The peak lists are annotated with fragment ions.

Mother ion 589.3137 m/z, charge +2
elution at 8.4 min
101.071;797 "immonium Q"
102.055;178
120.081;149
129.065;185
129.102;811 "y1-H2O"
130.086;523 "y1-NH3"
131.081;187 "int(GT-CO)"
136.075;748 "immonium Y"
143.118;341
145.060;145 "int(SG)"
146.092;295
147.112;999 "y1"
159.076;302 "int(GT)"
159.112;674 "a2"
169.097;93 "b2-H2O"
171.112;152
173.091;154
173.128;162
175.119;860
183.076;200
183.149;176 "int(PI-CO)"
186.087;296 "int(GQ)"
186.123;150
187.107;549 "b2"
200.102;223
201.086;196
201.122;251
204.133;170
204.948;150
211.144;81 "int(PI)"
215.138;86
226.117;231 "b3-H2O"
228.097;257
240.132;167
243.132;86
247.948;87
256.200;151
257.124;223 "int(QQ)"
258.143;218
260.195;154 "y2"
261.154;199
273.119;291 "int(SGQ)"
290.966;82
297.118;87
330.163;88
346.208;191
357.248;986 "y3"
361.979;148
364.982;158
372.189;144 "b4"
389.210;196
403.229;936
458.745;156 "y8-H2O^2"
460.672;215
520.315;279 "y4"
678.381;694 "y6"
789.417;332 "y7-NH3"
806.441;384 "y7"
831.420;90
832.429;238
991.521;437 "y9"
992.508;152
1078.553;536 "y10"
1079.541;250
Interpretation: VSGQQGTYPIK, very strong
Calculated mass: 1176.6139 Da; Precursor error: -0.9 ppm; Protein's organism: Dictyostelium discoideum; Neutral mass: 1176.613 Da; Order not shown by the fragments: G3-Q4, G6-T7

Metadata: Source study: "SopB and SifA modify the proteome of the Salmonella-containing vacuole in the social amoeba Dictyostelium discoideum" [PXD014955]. The study covers Dictyostelium discoideum and Salmonella enterica subsp. enterica serovar Typhimurium str. 14028S. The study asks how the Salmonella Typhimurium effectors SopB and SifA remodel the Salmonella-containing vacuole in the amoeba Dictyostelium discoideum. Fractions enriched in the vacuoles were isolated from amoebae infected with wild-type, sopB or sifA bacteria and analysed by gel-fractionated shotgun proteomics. Sample details: fraction: gel slice 4. Protease for the digest: trypsin. These are HCD spectra acquired on Q Exactive.